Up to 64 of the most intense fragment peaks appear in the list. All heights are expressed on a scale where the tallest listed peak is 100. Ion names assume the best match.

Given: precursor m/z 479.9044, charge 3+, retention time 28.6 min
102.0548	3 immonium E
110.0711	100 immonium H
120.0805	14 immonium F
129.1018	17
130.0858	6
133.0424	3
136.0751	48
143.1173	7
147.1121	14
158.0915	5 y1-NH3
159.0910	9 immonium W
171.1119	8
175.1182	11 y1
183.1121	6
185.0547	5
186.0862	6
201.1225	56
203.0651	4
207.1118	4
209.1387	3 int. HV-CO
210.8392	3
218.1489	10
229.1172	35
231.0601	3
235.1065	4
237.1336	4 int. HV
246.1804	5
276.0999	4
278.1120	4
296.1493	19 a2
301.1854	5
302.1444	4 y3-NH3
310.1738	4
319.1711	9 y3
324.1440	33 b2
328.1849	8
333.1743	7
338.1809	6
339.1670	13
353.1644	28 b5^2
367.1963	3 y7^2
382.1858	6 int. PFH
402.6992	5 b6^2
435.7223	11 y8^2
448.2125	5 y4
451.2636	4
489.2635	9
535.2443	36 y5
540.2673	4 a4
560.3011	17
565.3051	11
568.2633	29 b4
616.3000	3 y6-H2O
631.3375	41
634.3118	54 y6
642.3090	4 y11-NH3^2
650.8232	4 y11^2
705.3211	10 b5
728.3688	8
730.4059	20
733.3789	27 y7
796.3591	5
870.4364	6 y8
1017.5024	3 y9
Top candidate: HWPFHVVSESGR - 0.99
Modifications: none | Precursor mass error: -2.5 ppm | Bond coverage: 10 of 11 | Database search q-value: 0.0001

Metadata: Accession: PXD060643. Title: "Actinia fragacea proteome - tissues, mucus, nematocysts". Biological source: Actinia fragacea. Experimental condition: extract: SDT buffer protein extract, trypsin digest. The sample was digested using trypsin. The instrument in this experiment was Q Exactive HF; ions were fragmented by HCD.